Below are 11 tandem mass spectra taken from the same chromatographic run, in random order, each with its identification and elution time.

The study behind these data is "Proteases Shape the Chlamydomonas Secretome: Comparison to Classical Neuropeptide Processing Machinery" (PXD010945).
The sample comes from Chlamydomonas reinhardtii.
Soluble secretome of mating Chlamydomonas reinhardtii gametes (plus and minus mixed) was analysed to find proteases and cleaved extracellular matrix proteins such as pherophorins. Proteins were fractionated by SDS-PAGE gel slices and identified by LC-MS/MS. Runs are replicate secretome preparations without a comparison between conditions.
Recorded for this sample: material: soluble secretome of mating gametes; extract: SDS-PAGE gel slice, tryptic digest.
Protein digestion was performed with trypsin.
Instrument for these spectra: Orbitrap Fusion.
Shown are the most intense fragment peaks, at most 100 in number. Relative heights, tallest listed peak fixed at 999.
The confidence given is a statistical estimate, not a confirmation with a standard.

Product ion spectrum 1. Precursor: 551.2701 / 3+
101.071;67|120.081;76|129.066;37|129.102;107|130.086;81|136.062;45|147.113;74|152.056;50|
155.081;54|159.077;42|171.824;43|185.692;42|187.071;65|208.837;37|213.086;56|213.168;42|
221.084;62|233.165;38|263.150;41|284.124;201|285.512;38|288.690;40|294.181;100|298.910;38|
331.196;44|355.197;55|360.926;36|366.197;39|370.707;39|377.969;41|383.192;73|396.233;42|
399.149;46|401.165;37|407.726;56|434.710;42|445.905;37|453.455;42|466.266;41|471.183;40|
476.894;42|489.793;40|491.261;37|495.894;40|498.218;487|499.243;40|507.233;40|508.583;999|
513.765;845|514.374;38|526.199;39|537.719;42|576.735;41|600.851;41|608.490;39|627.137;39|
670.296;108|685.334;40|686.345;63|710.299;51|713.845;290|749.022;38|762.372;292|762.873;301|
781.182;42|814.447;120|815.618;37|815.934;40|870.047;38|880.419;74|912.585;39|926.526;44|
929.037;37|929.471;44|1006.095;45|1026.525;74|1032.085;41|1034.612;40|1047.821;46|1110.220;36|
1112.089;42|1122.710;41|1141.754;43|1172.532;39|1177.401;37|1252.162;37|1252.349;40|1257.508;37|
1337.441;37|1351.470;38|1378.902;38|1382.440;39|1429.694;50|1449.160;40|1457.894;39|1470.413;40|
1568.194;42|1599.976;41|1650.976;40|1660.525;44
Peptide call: GAPGEVDPDKQYTFK [0.99]
Annotated peaks:
ion	m/z
a2	101.071
imm F	120.081
b2	129.066
y1-H2O	129.102
y1-NH3	130.086
y1	147.113
PGE internal	284.124
y2	294.181
PGEV internal	383.192
GEVD internal	401.165
y6++	407.726
PGEVD internal	498.218
y13+++	508.583
y8++	513.765
y11++	685.334
y5	686.345
y12++	713.845
y13++	762.372
y13++ isotope	762.873
y6	814.447
y7	929.471
y8	1026.525
Retention time: 54.7 min

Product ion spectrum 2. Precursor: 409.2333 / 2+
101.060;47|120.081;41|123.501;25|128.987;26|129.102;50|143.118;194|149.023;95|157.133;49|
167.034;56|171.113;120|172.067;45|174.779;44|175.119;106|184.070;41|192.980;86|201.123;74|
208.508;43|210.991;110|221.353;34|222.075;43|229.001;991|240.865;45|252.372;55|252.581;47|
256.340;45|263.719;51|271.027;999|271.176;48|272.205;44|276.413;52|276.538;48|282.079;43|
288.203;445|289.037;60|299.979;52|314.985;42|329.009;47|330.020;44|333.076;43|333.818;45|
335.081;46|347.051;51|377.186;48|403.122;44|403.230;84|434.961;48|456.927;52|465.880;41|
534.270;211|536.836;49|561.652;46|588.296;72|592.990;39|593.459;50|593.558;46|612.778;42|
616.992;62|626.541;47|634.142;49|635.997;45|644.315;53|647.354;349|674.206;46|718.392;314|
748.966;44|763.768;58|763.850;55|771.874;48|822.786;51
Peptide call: VALMDIR [0.99]
Annotated peaks:
ion	m/z
a2	143.118
b2	171.113
y1	175.119
y2-NH3	271.176
y2	288.203
y3	403.230
y4	534.270
y5	647.354
y6	718.392
Retention time: 70.3 min

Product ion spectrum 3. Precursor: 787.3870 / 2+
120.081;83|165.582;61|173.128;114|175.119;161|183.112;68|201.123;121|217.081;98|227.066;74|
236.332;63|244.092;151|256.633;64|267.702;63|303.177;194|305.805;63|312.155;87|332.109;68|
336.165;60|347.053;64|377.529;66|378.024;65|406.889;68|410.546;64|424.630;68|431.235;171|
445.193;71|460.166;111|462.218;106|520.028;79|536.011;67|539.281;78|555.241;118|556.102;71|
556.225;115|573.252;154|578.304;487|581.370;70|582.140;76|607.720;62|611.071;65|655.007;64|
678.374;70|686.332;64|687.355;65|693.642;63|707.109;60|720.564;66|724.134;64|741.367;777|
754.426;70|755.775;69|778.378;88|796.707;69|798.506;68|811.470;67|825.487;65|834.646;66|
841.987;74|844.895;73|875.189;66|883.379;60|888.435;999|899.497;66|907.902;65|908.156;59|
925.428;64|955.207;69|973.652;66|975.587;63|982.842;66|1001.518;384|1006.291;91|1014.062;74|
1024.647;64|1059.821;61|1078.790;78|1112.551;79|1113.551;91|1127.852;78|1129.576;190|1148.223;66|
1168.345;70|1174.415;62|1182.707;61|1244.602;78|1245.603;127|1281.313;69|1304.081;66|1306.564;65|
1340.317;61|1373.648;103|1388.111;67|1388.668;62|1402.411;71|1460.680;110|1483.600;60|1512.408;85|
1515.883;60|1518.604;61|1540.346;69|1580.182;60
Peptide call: ISEDQLFYFQQR [0.99]
Annotated peaks:
ion	m/z
imm F	120.081
a2	173.128
y1	175.119
b2-H2O	183.112
b2	201.123
SE internal	217.081
DQ internal	244.092
y2	303.177
b3-H2O	312.155
SED internal	332.109
y3	431.235
b4	445.193
SEDQ internal	460.166
b5-H2O	555.241
b5-NH3	556.225
b5	573.252
y4	578.304
b6	686.332
y5	741.367
p-H2O++	778.378
y6	888.435
y7	1001.518
y8-NH3	1112.551
y8-NH3 isotope	1113.551
y8	1129.576
y9	1244.602
y10	1373.648
y11	1460.680
Retention time: 94.4 min

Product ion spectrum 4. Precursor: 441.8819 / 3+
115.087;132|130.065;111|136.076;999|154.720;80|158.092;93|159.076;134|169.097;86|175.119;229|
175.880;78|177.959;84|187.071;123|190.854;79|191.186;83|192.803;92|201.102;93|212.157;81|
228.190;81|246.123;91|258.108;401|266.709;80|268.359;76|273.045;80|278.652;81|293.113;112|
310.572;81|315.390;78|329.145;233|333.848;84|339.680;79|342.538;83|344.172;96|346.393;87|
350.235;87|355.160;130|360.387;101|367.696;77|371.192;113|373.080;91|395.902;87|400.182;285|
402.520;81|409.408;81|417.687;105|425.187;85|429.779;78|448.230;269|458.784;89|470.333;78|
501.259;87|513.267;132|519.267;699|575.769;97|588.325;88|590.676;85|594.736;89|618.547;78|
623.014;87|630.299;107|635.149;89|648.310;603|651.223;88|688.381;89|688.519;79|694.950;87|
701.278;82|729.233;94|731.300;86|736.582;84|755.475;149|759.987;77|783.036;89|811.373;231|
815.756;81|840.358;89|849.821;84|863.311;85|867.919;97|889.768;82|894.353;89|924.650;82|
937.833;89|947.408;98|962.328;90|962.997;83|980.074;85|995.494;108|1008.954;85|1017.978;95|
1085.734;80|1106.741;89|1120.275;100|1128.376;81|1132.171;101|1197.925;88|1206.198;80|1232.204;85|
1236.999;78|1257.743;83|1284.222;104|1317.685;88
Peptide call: AADAALYEASWR [0.98]
Annotated peaks:
ion	m/z
a2	115.087
imm Y	136.076
y1-NH3	158.092
y1	175.119
b3	258.108
b4	329.145
y2-NH3	344.172
DAAL internal	371.192
b5	400.182
y3	448.230
y4-H2O	501.259
b6	513.267
y4	519.267
y5-H2O	630.299
y5	648.310
y6	811.373
y8	995.494
Retention time: 74.7 min

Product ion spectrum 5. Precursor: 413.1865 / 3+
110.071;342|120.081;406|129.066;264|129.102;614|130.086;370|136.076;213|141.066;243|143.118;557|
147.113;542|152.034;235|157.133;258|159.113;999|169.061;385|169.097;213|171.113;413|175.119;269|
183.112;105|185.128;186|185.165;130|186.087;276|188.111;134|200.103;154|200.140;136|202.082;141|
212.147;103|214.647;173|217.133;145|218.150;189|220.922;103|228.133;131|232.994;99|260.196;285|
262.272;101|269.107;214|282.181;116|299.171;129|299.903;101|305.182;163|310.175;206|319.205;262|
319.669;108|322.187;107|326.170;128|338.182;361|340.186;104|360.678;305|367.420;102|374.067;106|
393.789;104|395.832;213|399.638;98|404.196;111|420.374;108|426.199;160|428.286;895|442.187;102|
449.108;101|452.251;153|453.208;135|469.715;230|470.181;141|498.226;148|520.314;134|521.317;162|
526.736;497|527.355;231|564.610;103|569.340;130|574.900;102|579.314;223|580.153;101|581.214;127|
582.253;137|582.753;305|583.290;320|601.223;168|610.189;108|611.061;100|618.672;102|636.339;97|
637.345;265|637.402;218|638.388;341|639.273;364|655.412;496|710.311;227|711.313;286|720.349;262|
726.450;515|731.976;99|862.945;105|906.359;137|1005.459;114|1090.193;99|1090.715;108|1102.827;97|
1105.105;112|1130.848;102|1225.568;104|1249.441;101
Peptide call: GQGGSMHMFSAK [0.99]
Annotated peaks:
ion	m/z
imm H	110.071
imm F	120.081
y1-H2O	129.102
y1-NH3	130.086
y1	147.113
b2-NH3	169.061
b2	186.087
y2-H2O	200.140
GGS internal	202.082
y2	218.150
y3	305.182
y6++	360.678
y7++	426.199
y4	452.251
y8++	469.715
y9++	498.226
y10++	526.736
y11-NH3++	582.253
y5	583.290
y6	720.349
Retention time: 44.9 min

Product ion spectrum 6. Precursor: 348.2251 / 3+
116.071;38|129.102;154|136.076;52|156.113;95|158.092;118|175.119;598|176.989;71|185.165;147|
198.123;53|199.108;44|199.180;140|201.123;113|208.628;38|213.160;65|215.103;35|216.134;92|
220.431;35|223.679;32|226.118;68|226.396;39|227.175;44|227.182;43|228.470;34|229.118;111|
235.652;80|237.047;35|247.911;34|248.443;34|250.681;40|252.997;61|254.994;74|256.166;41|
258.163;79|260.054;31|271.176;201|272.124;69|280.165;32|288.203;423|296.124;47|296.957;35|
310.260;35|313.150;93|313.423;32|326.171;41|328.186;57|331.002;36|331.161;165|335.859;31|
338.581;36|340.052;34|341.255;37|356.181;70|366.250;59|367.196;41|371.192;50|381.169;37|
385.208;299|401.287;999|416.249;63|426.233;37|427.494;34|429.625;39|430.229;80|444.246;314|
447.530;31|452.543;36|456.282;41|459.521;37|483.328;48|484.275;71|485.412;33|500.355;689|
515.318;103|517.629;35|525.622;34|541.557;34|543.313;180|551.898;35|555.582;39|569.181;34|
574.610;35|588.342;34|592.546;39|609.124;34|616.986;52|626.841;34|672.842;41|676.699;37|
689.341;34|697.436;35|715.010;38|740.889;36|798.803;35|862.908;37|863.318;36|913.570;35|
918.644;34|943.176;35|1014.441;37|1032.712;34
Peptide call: SKDLVVLLR [0.99]
Annotated peaks:
ion	m/z
y1-NH3	158.092
y1	175.119
LV-CO internal	185.165
b2-H2O	198.123
b2-NH3	199.108
LL-CO internal	199.180
DL-CO internal	201.123
LV internal	213.160
b2	216.134
LL internal	227.175
DL internal	229.118
y4++	250.681
y2-NH3	271.176
y2	288.203
b3-H2O	313.150
DLV internal	328.186
b3	331.161
y3	401.287
a4	416.249
b4-H2O	426.233
b4	444.246
KDLV internal	456.282
y4-NH3	483.328
y4	500.355
a5	515.318
b5	543.313
Retention time: 72.5 min

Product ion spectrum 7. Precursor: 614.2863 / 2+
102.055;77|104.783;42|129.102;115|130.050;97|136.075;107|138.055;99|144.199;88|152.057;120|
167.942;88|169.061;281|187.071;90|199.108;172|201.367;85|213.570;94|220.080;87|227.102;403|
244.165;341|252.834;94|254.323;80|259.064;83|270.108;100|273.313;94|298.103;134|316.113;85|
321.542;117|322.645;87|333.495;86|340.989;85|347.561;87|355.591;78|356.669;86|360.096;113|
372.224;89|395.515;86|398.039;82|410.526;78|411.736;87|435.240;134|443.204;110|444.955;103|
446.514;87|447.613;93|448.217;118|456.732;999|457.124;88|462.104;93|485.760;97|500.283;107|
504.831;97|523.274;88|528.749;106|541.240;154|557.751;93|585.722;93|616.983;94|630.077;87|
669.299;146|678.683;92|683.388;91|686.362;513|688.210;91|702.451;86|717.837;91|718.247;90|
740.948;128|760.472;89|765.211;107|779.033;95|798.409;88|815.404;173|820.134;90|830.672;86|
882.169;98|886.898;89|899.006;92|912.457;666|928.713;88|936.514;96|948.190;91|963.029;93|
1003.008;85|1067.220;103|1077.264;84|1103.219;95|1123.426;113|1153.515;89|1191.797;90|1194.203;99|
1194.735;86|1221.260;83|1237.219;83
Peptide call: EGEPEWQQPK [0.99]
Annotated peaks:
ion	m/z
a1	102.055
y1-H2O	129.102
b2-H2O	169.061
b2	187.071
y2	244.165
b3-H2O	298.103
b3	316.113
y3	372.224
WQQ internal	443.204
y7-NH3++	448.217
y7++	456.732
y4	500.283
PEWQ internal	541.240
PEWQQ internal	669.299
y5	686.362
y6	815.404
y7	912.457
Retention time: 44.2 min

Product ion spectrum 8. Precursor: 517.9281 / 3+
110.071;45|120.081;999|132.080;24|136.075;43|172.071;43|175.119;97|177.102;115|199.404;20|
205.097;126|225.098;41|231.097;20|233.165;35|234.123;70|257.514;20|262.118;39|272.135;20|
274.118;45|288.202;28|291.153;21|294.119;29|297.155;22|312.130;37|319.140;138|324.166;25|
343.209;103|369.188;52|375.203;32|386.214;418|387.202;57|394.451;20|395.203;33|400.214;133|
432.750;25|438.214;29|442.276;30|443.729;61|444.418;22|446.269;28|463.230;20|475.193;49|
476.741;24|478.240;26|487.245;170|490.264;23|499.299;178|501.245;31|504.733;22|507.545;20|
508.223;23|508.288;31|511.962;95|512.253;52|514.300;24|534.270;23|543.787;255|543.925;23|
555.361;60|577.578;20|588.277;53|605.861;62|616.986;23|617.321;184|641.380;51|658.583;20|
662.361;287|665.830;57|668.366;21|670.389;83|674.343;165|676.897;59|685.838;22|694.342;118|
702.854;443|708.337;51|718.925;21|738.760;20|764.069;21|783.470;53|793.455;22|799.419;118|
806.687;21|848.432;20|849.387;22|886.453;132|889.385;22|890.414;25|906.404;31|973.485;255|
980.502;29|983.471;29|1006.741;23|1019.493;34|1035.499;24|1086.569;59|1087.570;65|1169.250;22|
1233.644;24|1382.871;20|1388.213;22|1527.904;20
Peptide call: FGNFLSSHYIPNR [0.99]
Annotated peaks:
ion	m/z
imm H	110.071
imm F	120.081
imm Y	136.075
GN internal	172.071
y1	175.119
a2	177.102
b2	205.097
SH internal	225.098
NF-CO internal	234.123
NF internal	262.118
y2-NH3	272.135
SSH-H2O internal	294.119
SSH internal	312.130
b3	319.140
y3-NH3	369.188
NFL internal	375.203
y3	386.214
y6++	400.214
y7++	443.729
SSHY internal	475.193
y8-H2O++	478.240
y8++	487.245
y4	499.299
SHYI internal	501.245
p-NH3+++	512.253
y9++	543.787
y10++	617.321
y5	662.361
y11-NH3++	665.830
y11++	674.343
y12-NH3++	694.342
y12++	702.854
y6	799.419
y7	886.453
b8	890.414
y8	973.485
y9	1086.569
y9 isotope	1087.570
y10	1233.644
Retention time: 82.0 min

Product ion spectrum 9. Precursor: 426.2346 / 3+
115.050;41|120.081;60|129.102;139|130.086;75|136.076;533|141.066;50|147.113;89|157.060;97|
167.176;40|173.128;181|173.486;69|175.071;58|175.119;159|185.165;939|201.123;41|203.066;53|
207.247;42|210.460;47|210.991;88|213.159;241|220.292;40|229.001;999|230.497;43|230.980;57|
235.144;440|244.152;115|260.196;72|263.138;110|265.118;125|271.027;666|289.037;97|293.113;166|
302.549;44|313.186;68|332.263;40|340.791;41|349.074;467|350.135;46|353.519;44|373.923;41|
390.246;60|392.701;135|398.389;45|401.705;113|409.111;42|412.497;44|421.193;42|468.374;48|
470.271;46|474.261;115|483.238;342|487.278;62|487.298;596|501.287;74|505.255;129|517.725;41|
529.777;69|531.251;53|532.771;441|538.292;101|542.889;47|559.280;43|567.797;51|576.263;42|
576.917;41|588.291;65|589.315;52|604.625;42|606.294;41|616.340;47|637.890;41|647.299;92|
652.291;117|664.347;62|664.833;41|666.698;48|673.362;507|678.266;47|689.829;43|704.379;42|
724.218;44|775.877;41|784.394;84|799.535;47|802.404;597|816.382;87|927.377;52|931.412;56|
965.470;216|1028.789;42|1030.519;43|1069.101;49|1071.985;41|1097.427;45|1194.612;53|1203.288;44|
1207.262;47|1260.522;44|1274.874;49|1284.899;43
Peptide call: VIVYEGEPSKR [0.99]
Annotated peaks:
ion	m/z
imm Y	136.076
y1	175.119
a2	185.165
b2	213.159
VY-CO internal	235.144
y4++	244.152
VY internal	263.138
YE-CO internal	265.118
YE internal	293.113
PSK internal	313.186
YEG internal	350.135
y3	390.246
y7-H2O++	392.701
y7++	401.705
y4-NH3	470.271
y8++	483.238
y4	487.298
y9++	532.771
y10++	589.315
y5	616.340
y6	673.362
y7-H2O	784.394
y7	802.404
y8	965.470
Retention time: 37.3 min

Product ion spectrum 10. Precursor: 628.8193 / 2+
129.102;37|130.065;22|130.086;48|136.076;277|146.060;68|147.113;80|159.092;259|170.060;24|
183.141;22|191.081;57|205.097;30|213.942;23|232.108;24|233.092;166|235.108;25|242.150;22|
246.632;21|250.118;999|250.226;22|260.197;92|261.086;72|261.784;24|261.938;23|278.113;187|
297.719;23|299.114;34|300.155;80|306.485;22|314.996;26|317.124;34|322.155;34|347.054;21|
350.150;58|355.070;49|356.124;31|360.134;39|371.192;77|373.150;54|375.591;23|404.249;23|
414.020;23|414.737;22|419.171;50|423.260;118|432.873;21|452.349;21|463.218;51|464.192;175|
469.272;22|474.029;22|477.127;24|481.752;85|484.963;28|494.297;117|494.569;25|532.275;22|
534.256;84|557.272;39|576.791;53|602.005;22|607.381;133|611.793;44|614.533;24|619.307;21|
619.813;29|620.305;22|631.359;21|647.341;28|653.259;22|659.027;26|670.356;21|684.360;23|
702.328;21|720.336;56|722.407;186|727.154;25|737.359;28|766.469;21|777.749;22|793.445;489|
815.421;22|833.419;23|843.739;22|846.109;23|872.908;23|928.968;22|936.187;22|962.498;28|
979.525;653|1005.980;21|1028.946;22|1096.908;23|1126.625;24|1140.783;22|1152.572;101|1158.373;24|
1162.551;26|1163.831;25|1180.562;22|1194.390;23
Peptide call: NYWADIAYLK [0.99]
Annotated peaks:
ion	m/z
y1-H2O	129.102
y1-NH3	130.086
imm Y	136.076
y1	147.113
imm W	159.092
AY internal	235.108
a2	250.118
y2	260.197
b2-NH3	261.086
b2	278.113
ADI internal	300.155
YW-CO internal	322.155
YW internal	350.150
ADIA internal	371.192
WAD internal	373.150
y3	423.260
DIAY internal	463.218
b3	464.192
y8-NH3++	481.752
y4	494.297
y5	607.381
p-H2O++	619.813
p-NH3++	620.305
y6	722.407
y7	793.445
y8-NH3	962.498
y8	979.525
Retention time: 102.6 min

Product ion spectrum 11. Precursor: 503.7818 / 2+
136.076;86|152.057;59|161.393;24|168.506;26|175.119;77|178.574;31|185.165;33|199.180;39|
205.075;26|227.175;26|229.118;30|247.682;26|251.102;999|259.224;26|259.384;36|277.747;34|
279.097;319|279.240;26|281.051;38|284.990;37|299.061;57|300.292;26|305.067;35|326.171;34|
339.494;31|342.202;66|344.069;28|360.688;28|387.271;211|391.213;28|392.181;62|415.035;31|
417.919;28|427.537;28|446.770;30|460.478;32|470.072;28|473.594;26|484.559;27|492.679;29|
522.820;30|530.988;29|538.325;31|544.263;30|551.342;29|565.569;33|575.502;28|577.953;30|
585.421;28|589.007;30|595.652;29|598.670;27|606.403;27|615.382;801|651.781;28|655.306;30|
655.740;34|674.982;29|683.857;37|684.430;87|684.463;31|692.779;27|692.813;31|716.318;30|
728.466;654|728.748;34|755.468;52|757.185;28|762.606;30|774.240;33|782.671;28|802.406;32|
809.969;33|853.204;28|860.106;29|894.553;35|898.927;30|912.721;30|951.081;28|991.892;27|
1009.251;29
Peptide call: DYILDLVR [0.95]
Annotated peaks:
ion	m/z
imm Y	136.076
y1	175.119
IL-CO internal	199.180
IL internal	227.175
LD internal	229.118
a2	251.102
b2	279.097
ILD internal	342.202
y3	387.271
b3	392.181
y5	615.382
y6	728.466
Retention time: 102.2 min